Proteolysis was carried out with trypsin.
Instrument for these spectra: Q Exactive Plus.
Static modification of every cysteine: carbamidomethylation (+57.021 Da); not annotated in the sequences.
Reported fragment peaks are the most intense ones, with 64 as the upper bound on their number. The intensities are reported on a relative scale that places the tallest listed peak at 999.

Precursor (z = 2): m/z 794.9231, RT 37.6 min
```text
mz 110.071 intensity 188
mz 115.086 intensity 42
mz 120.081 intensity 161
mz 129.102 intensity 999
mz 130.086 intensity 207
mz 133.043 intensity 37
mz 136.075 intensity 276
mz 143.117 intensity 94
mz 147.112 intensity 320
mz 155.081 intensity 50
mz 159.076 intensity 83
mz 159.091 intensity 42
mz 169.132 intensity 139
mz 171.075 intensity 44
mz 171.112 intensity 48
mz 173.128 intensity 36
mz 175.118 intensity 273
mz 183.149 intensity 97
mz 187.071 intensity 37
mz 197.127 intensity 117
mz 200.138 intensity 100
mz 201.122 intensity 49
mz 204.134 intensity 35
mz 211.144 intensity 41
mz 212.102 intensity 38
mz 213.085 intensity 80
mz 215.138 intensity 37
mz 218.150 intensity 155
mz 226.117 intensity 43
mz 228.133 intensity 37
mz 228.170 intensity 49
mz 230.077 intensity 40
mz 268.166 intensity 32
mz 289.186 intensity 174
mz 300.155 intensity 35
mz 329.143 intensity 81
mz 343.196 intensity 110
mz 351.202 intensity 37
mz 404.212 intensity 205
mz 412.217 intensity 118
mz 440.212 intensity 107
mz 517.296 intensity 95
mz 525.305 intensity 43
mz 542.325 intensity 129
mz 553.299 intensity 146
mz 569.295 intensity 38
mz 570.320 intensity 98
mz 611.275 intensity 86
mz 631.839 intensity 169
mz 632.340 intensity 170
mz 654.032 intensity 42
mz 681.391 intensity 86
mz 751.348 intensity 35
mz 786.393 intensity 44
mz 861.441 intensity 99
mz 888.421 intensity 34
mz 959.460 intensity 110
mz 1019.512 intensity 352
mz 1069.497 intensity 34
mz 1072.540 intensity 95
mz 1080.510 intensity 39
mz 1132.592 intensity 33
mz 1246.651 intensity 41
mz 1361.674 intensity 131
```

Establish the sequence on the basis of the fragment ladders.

Precursor (2+) at m/z 794.9231: neutral mass 1587.832 Da.

y series, reading in from the C-terminus, initial value water plus a proton (19.018):
y1 147.112: +128.094 = K
y2 218.150: +71.038 = A
y3 289.186: +71.036 = A
y4 404.212: +115.026 = D
y5 517.296: +113.084 = L/I
y ion 861.441: +344.145 = a gap, not read here
y ion 1019.512: +158.071 = a gap, perhaps A + S, or G + T
y ion 1132.592: +113.080 = L/I
y ion 1246.651: +114.059 = N
y ion 1361.674: +115.023 = D
MH+ - last y ion: 227.16 = a gap, perhaps K + V

b series, reading in from the N-terminus, initial value a proton (1.007):
b2 228.170: +227.163 = a gap, perhaps K + V
b3 343.196: +115.026 = D
b5 570.320: +227.124 = a gap, perhaps A + R, or L/I + N, or Q + V
b ion 888.421: +318.101 = a gap, not read here
b ion 959.460: +71.039 = A
b ion 1072.540: +113.080 = L/I

b 888.421 plus y 861.441 differs from the neutral mass plus two protons by 160.02 = C(+57.02)

These singly charged ions give only part of the sequence: (227.163 Da)DNL(158.071 Da)CALLDAAK. Read L as L or I.

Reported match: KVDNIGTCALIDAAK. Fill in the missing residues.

The gap of 227.163 is KV, calculated 227.163.
The gap of 158.071 is GT, calculated 158.069.
Whole peptide: calculated 1587.829 Da, measured 1587.832.

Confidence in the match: 0.99
Peak identities:
147.11 → y1
218.15 → y2
289.19 → y3
404.21 → y4
517.30 → y5
861.44 → y8
1019.51 → y10
1132.59 → y11
1246.65 → y12
1361.67 → y13
228.17 → b2
343.20 → b3
570.32 → b5
888.42 → b8
959.46 → b9
1072.54 → b10
129.10 → y1-H2O
130.09 → y1-NH3
200.14 → y2-H2O
201.12 → y2-NH3
211.14 → b2-NH3
440.21 → b4-NH3
553.30 → b5-NH3
542.33 → a5
300.16 → internal-IDA
329.14 → internal-VDN
133.04 → imm. C(cam)